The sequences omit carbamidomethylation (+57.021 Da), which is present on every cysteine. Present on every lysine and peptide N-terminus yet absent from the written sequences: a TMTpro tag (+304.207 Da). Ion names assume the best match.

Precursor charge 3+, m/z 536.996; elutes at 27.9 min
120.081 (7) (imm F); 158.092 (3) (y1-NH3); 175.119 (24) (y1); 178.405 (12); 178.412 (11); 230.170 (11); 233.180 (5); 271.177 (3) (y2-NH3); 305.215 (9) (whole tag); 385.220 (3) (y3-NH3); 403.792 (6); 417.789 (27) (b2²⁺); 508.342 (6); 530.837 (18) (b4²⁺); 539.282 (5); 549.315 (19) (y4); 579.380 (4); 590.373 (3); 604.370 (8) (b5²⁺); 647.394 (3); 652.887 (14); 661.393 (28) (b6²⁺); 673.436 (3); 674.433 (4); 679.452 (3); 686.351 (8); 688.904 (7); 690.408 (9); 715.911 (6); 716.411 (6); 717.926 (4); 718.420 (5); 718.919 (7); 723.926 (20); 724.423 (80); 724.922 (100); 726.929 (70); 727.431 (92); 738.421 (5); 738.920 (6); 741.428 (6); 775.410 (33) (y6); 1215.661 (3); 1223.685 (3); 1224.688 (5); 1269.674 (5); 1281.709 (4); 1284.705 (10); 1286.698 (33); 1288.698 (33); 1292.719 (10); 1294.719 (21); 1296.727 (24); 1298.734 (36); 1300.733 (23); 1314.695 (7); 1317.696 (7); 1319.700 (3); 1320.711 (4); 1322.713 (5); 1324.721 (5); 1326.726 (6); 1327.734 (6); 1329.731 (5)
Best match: PKPEFNIR
Probability: 98%
Molecular formula: C62[13C]14H123N15[15N]4O18; Calculated monoisotopic mass: 1607.9645 Da; Matched intensity: 19%; Protein: Intracellular hyaluronan-binding protein 4 (HABP4, Q5JVS0); Position in protein: 305-312; Order not fixed by the main ion series: P1-K2, P3-E4

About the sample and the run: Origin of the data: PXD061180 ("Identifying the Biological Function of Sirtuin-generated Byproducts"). The sample analysed here came from Homo sapiens. Enzyme used for proteolysis: trypsin. Measured on Orbitrap Fusion Lumos (HCD).